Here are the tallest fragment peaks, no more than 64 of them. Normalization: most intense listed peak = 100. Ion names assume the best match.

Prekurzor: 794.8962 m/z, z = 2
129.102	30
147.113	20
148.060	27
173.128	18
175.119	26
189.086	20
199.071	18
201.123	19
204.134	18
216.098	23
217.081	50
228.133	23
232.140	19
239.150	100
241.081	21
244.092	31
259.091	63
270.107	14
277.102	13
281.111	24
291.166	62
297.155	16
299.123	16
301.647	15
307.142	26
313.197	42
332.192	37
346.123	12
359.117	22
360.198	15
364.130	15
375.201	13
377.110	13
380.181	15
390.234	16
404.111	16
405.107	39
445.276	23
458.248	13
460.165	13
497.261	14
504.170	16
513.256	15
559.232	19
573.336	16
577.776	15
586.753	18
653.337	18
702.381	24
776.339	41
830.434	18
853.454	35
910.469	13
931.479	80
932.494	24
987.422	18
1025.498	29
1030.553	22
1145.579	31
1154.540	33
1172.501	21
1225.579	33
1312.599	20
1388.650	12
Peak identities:
y1-H2O 129.102
y1 147.113
a2 173.128
b2 201.123
internal-LGG 228.133
b3-H2O 297.155
y4 332.192
internal-NED 359.117
y5 445.276
internal-TNED 460.165
b5 559.232
y6 573.336
y7 702.381
y8 830.434
y9 931.479
y10 1030.553
y11 1145.579
y13 1388.650
Candidate peptides:
1. VTNEDVTQEQLGGAK - 0.99
PTMs: none; Chemical formula: C65H109N19O27; Error: +2.4 ppm; Matched intensity: 28%; Source protein: Propionyl-CoA carboxylase beta chain, mitochondrial (Pccb, Q99MN9); Protein positions: 236-250; Species: Mus musculus; Measured neutral mass: 1587.778 Da; Specificity: one end was not made by the enzyme

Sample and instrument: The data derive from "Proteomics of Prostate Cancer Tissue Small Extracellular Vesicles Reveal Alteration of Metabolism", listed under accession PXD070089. Derived from Mus musculus. Conditions of this sample: material: prostate tissue small extracellular vesicles; extract: ultracentrifugation with iodixanol density cushion. Proteolytic enzyme: trypsin. The spectra come from Q Exactive HF, and fragmentation was by HCD.